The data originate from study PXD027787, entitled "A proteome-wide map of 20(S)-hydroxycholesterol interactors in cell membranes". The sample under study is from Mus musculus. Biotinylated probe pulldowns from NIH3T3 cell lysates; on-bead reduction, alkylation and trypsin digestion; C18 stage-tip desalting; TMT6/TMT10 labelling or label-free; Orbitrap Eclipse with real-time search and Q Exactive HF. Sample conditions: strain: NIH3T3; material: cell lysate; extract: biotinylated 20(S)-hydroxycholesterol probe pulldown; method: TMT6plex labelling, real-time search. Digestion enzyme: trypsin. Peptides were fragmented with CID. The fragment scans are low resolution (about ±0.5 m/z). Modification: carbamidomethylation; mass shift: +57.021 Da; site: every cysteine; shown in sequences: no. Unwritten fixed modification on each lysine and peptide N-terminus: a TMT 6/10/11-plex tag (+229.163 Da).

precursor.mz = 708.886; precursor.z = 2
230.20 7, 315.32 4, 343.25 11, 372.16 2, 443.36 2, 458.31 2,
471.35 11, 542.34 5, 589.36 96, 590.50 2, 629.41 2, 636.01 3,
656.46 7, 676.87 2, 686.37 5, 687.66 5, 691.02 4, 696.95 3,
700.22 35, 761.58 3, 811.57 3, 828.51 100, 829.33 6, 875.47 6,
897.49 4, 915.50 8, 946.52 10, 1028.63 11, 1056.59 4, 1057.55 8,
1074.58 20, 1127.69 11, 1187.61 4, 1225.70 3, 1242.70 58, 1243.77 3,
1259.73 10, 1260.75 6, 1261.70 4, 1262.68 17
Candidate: LQANGDSLVDR
ID confidence: 99%
Intensity explained: 85%
Bonds covered: 9 of 10
Source protein: Collectin-12 (Colec12, Q8K4Q8)
Taxon: Mus musculus
Measured neutral mass: 1415.757 Da
Identified fragments:
828.51,b6
589.36,y5
1242.70,b10
700.22,prec-H2O++
1074.58,y10
1127.69,b9
471.35,b2
1028.63,b8
343.25,b1
946.52,y9
1057.55,y10-NH3
915.50,b7
656.46,b4
875.47,y8
829.33,b6 isotope
686.37,y6-H2O
542.34,b3
315.32,a1
897.49,b7-H2O
1056.59,y10-H2O
1225.70,b10-NH3
1243.77,b10 isotope
811.57,b6-NH3
590.50,y5 isotope
443.36,a2